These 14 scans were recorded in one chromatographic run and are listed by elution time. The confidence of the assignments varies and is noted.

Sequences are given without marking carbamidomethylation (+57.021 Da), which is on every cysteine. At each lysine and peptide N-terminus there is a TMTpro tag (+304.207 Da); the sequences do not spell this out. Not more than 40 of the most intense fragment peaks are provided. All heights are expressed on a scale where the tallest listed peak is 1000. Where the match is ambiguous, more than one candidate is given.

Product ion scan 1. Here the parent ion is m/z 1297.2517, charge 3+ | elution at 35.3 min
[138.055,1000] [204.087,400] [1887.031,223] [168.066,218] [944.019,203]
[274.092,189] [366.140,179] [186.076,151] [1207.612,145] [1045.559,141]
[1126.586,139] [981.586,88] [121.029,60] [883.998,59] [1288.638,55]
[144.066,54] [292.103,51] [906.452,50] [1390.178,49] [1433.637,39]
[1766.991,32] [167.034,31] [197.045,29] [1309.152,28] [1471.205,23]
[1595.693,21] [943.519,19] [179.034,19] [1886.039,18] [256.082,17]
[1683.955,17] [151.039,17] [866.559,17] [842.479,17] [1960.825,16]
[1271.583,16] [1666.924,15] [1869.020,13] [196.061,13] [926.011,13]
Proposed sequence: KEDALN(HexNAc4Hex5NeuAc2)ETR picked at isotope +1
Match probability: 0.90
Peak assignments: b2 +KE = 866.559; b3 +D = 981.586; HexNAc fragment oxonium = 138.055; HexNAc fragment oxonium = 144.066; HexNAc-2H2O oxonium = 168.066; HexNAc-H2O oxonium = 186.076; HexNAc oxonium = 204.087; NeuAc-H2O oxonium = 274.092; NeuAc oxonium = 292.103; HexHexNAc oxonium = 366.140; Y0 2+ = 842.479; Y1 2+ = 944.019; Y2 2+ = 1045.559; Y3 2+ = 1126.586; Y4 2+ = 1207.612; Y5 2+ = 1288.638; Y0 = 1683.955; Y1 = 1887.031

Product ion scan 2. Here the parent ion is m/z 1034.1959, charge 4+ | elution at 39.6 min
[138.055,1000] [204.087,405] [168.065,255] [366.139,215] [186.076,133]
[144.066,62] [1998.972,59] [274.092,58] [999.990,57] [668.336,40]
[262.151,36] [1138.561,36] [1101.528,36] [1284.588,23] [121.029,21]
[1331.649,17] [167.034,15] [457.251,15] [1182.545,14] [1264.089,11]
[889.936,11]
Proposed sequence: FENQTGFPPPDSR carrying about 2337 Da of N-glycan of unsettled composition, taking the precursor as the M+1 isotope peak
Match probability: 0.90
Peak assignments: y2 +SR = 262.151; y6 = 668.336; y10 = 1101.528; HexNAc fragment oxonium = 138.055; HexNAc fragment oxonium = 144.066; HexNAc-2H2O oxonium = 168.065; HexNAc-H2O oxonium = 186.076; HexNAc oxonium = 204.087; HexHexNAc oxonium = 366.139; Y1 2+ = 999.990; Y3 2+ = 1182.545; Y1 = 1998.972

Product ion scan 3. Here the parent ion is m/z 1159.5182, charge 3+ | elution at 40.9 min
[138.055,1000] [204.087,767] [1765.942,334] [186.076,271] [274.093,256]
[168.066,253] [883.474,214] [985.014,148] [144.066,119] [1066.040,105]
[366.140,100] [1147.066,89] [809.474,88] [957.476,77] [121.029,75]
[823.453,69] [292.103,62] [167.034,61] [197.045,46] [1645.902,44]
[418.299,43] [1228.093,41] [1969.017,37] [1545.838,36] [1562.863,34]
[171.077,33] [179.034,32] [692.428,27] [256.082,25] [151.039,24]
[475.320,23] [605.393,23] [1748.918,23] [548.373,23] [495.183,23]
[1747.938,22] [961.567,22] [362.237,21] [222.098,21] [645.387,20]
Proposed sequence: LYLDHNN(HexNAc4Hex5NeuAc1)LTR
Match probability: 0.90
Peak assignments: b1 +L = 418.299; b4 +YLD = 809.474; HexNAc fragment oxonium = 138.055; HexNAc fragment oxonium = 144.066; HexNAc-2H2O oxonium = 168.066; HexNAc-H2O oxonium = 186.076; HexNAc oxonium = 204.087; NeuAc-H2O oxonium = 274.093; NeuAc oxonium = 292.103; HexHexNAc oxonium = 366.140; Y1 2+ = 883.474; Y2 2+ = 985.014; Y3 2+ = 1066.040; Y4 2+ = 1147.066; Y5 2+ = 1228.093; Y0 = 1562.863; Y1 = 1765.942; Y2 = 1969.017

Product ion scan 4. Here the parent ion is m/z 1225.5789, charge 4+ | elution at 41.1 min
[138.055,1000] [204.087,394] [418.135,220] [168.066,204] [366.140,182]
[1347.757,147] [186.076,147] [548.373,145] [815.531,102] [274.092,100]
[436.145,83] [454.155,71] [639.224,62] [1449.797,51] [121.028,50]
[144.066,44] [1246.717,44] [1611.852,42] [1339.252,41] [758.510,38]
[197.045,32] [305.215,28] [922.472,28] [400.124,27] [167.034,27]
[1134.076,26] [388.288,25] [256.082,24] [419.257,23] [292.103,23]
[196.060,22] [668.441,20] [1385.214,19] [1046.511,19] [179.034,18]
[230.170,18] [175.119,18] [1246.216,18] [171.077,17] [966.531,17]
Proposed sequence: LHINHNN(HexNAc5Hex5NeuAc2)LTESVGPLPK
Match probability: 0.90
Peak assignments: y2 +PK = 548.373; y4 +PL = 758.510; y5 +G = 815.531; b3 +LHI = 668.441; HexNAc fragment oxonium = 138.055; HexNAc fragment oxonium = 144.066; HexNAc-2H2O oxonium = 168.066; HexNAc-H2O oxonium = 186.076; HexNAc oxonium = 204.087; NeuAc-H2O oxonium = 274.092; NeuAc oxonium = 292.103; HexHexNAc oxonium = 366.140; Y2 3+ = 966.531; Y0 2+ = 1246.216; Y1 2+ = 1347.757; tag ion = 305.215; Y0 2+ isotope = 1246.717

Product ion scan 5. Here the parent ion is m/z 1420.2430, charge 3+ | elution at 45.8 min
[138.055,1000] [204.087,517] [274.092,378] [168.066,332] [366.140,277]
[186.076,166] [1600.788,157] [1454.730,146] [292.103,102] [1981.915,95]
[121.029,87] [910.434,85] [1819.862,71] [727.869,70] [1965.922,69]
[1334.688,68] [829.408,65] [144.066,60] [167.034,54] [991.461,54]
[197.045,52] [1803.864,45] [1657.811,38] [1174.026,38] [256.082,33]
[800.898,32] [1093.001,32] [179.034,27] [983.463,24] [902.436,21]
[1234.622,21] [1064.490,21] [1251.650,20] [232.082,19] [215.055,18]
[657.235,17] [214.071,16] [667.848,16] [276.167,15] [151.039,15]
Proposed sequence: no peptide assigned

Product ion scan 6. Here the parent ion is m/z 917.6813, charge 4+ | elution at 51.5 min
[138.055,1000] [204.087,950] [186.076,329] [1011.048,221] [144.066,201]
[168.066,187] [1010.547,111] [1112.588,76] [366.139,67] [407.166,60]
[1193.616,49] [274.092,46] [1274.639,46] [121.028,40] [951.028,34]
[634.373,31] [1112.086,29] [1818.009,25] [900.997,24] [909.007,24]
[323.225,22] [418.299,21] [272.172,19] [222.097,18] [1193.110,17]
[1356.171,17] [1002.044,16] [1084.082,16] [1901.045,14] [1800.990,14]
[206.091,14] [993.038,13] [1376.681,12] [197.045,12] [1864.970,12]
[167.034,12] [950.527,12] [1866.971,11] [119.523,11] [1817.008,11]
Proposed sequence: ITDIENGSLANIPR carrying about 1851 Da of N-glycan of unsettled composition
Match probability: 0.90
Peak assignments: y2 +PR = 272.172; b1 +I = 418.299; b3 +TD = 634.373; HexNAc fragment oxonium = 138.055; HexNAc fragment oxonium = 144.066; HexNAc-2H2O oxonium = 168.066; HexNAc-H2O oxonium = 186.076; HexNAc oxonium = 204.087; HexHexNAc oxonium = 366.139; Y0 2+ = 909.007; Y1 2+ = 1010.547; Y2 2+ = 1112.086; Y3 2+ = 1193.110; Y0 = 1817.008; Y1 2+ isotope = 1011.048; Y3 2+ isotope = 1193.616

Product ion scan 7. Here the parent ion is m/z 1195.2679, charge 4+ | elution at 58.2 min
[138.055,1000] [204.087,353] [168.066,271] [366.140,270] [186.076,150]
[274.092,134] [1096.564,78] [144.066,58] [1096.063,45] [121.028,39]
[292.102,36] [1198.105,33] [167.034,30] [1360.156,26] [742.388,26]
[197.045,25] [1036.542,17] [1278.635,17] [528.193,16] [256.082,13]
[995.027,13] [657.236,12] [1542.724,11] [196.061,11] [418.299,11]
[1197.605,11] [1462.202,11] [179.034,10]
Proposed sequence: not identified

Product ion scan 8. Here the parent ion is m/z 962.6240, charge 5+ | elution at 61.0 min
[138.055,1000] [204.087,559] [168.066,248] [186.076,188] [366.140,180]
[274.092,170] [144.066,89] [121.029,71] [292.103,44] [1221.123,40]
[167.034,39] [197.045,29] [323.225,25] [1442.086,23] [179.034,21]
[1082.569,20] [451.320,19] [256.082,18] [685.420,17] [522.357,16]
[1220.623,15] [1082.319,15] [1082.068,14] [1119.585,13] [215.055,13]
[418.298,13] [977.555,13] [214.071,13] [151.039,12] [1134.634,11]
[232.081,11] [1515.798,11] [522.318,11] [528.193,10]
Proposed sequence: no confident match

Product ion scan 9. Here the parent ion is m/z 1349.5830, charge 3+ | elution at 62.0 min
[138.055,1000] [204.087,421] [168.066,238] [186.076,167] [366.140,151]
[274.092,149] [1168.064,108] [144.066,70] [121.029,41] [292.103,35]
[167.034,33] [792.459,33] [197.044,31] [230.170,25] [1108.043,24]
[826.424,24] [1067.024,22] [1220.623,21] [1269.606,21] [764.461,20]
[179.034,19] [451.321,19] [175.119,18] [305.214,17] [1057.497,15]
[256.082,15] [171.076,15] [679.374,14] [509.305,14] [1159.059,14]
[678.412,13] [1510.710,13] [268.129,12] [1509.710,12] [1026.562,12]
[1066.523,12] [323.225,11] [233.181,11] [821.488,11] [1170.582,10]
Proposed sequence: GTFTDCALAN(HexNAc4Hex5NeuAc1)MTEQIR picked at isotope +1
Match probability: 0.90
Peak assignments: y1 +R = 175.119; b5 = 826.424; b7 +CA = 1057.497; b8 +L = 1170.582; HexNAc fragment oxonium = 138.055; HexNAc fragment oxonium = 144.066; HexNAc-2H2O oxonium = 168.066; HexNAc-H2O oxonium = 186.076; HexNAc oxonium = 204.087; NeuAc-H2O oxonium = 274.092; NeuAc oxonium = 292.103; HexHexNAc oxonium = 366.140; Y0 2+ = 1066.523; Y1 2+ = 1168.064; Y2 2+ = 1269.606; tag ion = 305.214; Y0 2+ isotope = 1067.024

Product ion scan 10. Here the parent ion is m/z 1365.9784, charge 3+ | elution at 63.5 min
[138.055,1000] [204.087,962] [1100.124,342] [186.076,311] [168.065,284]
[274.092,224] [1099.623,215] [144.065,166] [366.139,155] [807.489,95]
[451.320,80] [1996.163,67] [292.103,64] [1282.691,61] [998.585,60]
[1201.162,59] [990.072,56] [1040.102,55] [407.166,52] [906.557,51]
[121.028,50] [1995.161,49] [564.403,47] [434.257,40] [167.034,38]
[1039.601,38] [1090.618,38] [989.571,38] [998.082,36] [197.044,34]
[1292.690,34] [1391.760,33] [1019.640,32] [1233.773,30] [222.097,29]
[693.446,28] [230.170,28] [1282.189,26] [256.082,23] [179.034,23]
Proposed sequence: EVN(HexNAc5Hex4Fuc1NeuAc1)DTLLVNELK
Match probability: 0.90
Peak assignments: y1 +K = 451.320; y2 +L = 564.403; y3 +E = 693.446; y4 +N = 807.489; y5 +V = 906.557; y6 +L = 1019.640; y8 +TL = 1233.773; b1 +E = 434.257; HexNAc fragment oxonium = 138.055; HexNAc fragment oxonium = 144.065; HexNAc-2H2O oxonium = 168.065; HexNAc-H2O oxonium = 186.076; HexNAc oxonium = 204.087; NeuAc-H2O oxonium = 274.092; NeuAc oxonium = 292.103; HexHexNAc oxonium = 366.139; Y0 2+ = 998.082; Y1 2+ = 1099.623; Y2 2+ = 1201.162; Y3 2+ = 1282.189; Y0 = 1995.161; Y0 2+ isotope = 998.585; Y1 2+ isotope = 1100.124; Y3 2+ isotope = 1282.691; Y0 isotope = 1996.163

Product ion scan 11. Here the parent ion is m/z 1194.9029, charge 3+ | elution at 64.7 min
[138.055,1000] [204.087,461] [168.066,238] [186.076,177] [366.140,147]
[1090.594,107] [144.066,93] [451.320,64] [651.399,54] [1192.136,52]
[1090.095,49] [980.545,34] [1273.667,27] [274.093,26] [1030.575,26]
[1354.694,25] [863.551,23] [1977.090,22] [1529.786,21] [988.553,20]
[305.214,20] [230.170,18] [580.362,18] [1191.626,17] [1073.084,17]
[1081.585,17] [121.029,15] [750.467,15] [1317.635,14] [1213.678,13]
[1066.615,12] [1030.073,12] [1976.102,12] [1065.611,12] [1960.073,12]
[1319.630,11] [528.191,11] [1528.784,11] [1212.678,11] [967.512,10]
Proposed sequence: NMTLFSDLVAEK, glycosylated (about 1607 Da of glycan, composition uncertain)
Match probability: 0.90
Peak assignments: y1 +K = 451.320; y2 +E = 580.362; y3 +A = 651.399; y4 +V = 750.467; y5 +L = 863.551; y7 +SD = 1065.611; y8 +F = 1212.678; HexNAc fragment oxonium = 138.055; HexNAc fragment oxonium = 144.066; HexNAc-2H2O oxonium = 168.066; HexNAc-H2O oxonium = 186.076; HexNAc oxonium = 204.087; HexHexNAc oxonium = 366.140; Hex2HexNAc oxonium = 528.191; Y0 2+ = 988.553; Y1 2+ = 1090.095; Y2 2+ = 1191.626; Y0 = 1976.102; tag ion = 305.214; y7 isotope = 1066.615; Y1 2+ isotope = 1090.594; y8 isotope = 1213.678; Y0 isotope = 1977.090

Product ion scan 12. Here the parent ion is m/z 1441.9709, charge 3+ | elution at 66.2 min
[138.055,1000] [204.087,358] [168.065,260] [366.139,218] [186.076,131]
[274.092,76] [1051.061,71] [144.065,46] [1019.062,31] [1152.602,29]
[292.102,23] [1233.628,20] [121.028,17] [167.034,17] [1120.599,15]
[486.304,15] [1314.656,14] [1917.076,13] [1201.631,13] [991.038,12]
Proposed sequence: unknown

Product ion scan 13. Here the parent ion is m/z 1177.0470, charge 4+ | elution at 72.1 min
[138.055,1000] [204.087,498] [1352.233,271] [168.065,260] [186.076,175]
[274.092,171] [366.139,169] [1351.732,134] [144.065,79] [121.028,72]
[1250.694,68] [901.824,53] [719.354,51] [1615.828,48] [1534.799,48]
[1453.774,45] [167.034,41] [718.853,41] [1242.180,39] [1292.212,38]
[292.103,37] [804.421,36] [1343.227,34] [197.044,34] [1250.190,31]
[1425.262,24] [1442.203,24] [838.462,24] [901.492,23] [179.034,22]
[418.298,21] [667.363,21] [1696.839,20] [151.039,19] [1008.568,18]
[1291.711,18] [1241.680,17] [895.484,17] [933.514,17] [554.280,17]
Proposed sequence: LGSFEGLVNLTFIHLQHNR, glycosylated (about 2206 Da of glycan, composition uncertain)
Match probability: 0.90
Peak assignments: y4 = 554.280; y5 +L = 667.363; y6 +H = 804.421; b1 +L = 418.298; b5 = 838.462; b6 +G = 895.484; b7 +L = 1008.568; HexNAc fragment oxonium = 138.055; HexNAc fragment oxonium = 144.065; HexNAc-2H2O oxonium = 168.065; HexNAc-H2O oxonium = 186.076; HexNAc oxonium = 204.087; NeuAc-H2O oxonium = 274.092; NeuAc oxonium = 292.103; HexHexNAc oxonium = 366.139; Y1 3+ = 901.492; Y0 2+ = 1250.190; Y1 2+ = 1351.732; Y1 3+ isotope = 901.824; Y0 2+ isotope = 1250.694; Y1 2+ isotope = 1352.233

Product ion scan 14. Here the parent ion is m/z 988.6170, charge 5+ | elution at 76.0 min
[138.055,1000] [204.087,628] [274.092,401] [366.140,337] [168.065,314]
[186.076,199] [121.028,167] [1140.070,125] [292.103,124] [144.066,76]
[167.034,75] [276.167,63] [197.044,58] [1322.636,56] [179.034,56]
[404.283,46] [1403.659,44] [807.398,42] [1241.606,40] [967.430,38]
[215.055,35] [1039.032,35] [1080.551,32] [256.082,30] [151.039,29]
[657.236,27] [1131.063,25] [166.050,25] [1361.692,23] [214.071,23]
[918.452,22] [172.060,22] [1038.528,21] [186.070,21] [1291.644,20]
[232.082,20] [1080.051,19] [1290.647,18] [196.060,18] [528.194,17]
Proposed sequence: VCQDCPLLAPLN(HexNAc5Hex6NeuAc3)DTR picked at isotope +2
Match probability: 0.90
Peak assignments: y2 +TR = 276.167; b1 +V = 404.283; b4 +CQD = 807.398; b5 +C = 967.430; b8 +PLL = 1290.647; b9 +A = 1361.692; HexNAc fragment oxonium = 138.055; HexNAc fragment oxonium = 144.066; HexNAc-2H2O oxonium = 168.065; HexNAc-H2O oxonium = 186.076; HexNAc oxonium = 204.087; NeuAc-H2O oxonium = 274.092; NeuAc oxonium = 292.103; HexHexNAc oxonium = 366.140; Hex2HexNAc oxonium = 528.194; HexHexNAcNeuAc oxonium = 657.236; Y0 2+ = 1038.528; Y1 2+ = 1140.070; Y2 2+ = 1241.606; Y3 2+ = 1322.636; Y4 2+ = 1403.659; Y0 2+ isotope = 1039.032; b8 isotope = 1291.644

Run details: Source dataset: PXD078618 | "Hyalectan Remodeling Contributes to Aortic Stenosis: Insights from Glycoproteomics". Organism(s): Homo sapiens. Glycoproteomic profiling of human aortic valve leaflets to study extracellular matrix and proteoglycan (hyalectan) remodeling in calcific aortic valve disease. Control valves from transplant donors were compared with noncalcified and calcified regions of diseased valves, multiplexed by TMTpro labelling with a pooled reference channel. Recorded for this sample: material: aortic valve leaflet; extract: guanidine HCl extract, glycopeptide enriched (HILIC-Z); multiplexed groups: control valve, noncalcified and calcified regions of diseased valve, pooled reference. The digestion used trypsin. The instrument was Orbitrap Ascend, and the fragmentation method was HCD.